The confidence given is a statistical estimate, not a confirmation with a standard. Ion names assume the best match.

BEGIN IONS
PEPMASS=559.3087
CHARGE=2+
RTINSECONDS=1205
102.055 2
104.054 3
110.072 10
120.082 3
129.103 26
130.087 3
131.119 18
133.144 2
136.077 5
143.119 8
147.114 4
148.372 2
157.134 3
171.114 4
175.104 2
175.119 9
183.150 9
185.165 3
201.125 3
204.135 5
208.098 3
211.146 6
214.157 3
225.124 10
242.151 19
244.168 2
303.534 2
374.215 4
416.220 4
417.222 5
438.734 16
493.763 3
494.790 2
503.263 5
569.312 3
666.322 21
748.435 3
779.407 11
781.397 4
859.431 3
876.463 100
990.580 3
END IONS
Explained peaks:
| m/z | ion |
|---|---|
| 175.119 | y1 +R |
| 374.215 | y3 +QA |
| 503.263 | y4 +E |
| 666.322 | y5 +Y |
| 779.407 | y6 +L |
| 876.463 | y7 +P |
| 438.734 | y7^2 |
| 242.151 | b2 +IQ |
| 859.431 | y7-NH3 |
| 493.763 | y8-H2O^2 |
| 225.124 | b2-NH3 |
| 214.157 | a2 |
| 183.150 | int. PL-CO |
| 211.146 | int. PL |
| 102.055 | immonium E |
| 136.077 | immonium Y |
Peptide call: IQPLYEQAR
Certainty: 0.99
Chemical formula: C50H80N14O15
Monoisotopic mass: 1116.5928 Da
Bonds covered: 6 of 8
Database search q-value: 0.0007
Protein match: Protein-L-isoaspartate O-methyltransferase (pcm, A0A4P6HKB8)
Location: 115-123
Residues whose order the peaks leave open: I1-Q2, Q7-A8

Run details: Experimental condition: material: cells; genotype: wild type; treatment: electron donor: methanol; dose: 20 mM; medium: sulfate basal medium with cobalt and vitamin B12; time: mid-exponential phase. The digesting enzyme was trypsin. Acquired on Orbitrap Exploris 480 with HCD.